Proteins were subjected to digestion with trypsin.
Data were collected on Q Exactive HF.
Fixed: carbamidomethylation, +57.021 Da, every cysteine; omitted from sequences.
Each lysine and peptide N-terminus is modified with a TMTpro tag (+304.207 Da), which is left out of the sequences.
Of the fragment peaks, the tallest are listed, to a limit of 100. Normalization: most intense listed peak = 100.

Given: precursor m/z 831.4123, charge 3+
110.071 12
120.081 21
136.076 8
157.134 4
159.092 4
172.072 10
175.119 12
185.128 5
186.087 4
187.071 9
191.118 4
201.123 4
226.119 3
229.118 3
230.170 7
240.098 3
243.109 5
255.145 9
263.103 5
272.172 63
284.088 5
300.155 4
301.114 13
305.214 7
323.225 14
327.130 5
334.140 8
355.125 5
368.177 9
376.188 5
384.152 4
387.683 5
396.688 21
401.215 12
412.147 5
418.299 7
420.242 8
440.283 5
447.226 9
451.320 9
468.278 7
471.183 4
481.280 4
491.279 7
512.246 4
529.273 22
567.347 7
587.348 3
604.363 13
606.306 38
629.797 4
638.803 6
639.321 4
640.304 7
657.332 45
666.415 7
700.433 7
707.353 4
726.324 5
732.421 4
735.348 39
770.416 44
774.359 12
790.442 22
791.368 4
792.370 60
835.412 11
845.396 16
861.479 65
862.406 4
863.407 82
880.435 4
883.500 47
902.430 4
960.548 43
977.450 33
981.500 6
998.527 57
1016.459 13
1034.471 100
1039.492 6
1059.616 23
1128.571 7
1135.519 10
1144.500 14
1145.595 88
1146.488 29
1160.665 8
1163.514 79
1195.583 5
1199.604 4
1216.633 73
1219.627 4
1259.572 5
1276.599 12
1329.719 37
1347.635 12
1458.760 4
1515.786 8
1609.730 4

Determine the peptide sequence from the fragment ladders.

The precursor ion (m/z 831.4123, charge 3+) has a neutral mass of 2491.215 Da.

Stepping through the y ions from the C-terminus, beginning from water plus a proton (19.018):
y1 175.119: +156.101 = R
y2 272.172: +97.053 = P
y3 401.215: +129.043 = E
y4 529.273: +128.058 = Q
y5 657.332: +128.059 = Q
y6 770.416: +113.084 = L/I
y7 883.500: +113.084 = L/I
y8 998.527: +115.027 = D
y9 1145.595: +147.068 = F
y10 1216.633: +71.038 = A
y11 1329.719: +113.086 = L/I
y12 1458.760: +129.041 = E
y13 1515.786: +57.026 = G
The whole peptide (MH+) lies 976.44 above the last y ion, matching an unresolved gap

The b series is read from the N-terminus and starts from a proton (1.007):
b1 420.242: +419.235 = D with the terminal +304.21
b2 491.279: +71.037 = A
b3 606.306: +115.027 = D
b4 735.348: +129.042 = E
b5 792.370: +57.022 = G
b6 863.407: +71.037 = A
b7 977.450: +114.043 = N
b8 1034.471: +57.021 = G
b9 1163.514: +129.043 = E
b10 1276.599: +113.085 = L/I
b11 1347.635: +71.036 = A
b13 1609.730: +262.095 = a gap that could be D + F, or M + M

The matched peptide is DADEGANGELAFDLLQQEPR, calculated mass 2491.215 Da. The masses do not tell L from I, so that choice is not read from the ladders.

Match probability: 99%
Peak annotations:
immonium F 120.081
internal-LA-CO 157.134
internal-NG 172.072
y1 175.119
internal-LA 185.128
internal-AN 186.087
internal-AD 187.071
internal-DL-CO 201.123
internal-DL 229.118
internal-GAN 243.109
y2-NH3 255.145
internal-FD 263.103
y2 272.172
internal-GEL 300.155
internal-NGE 301.114
whole tag 305.214
internal-AFD 334.140
internal-FDL 376.188
y3 401.215
b1 420.242
internal-LAFD 447.226
b2 491.279
y4-NH3 512.246
y4 529.273
b3 606.306
y5-H2O 639.321
y5-NH3 640.304
y5 657.332
a4 707.353
b4 735.348
y6 770.416
b5-H2O 774.359
b5 792.370
a6 835.412
b6-H2O 845.396
b6 863.407
y7 883.500
b7 977.450
y8-NH3 981.500
y8 998.527
b8-H2O 1016.459
b8 1034.471
y9-NH3 1128.571
a9 1135.519
y9 1145.595
b9-NH3 1146.488
b9 1163.514
y10-NH3 1199.604
y10 1216.633
b10-NH3 1259.572
b10 1276.599
y11 1329.719
b11 1347.635
y12 1458.760
y13 1515.786
b13 1609.730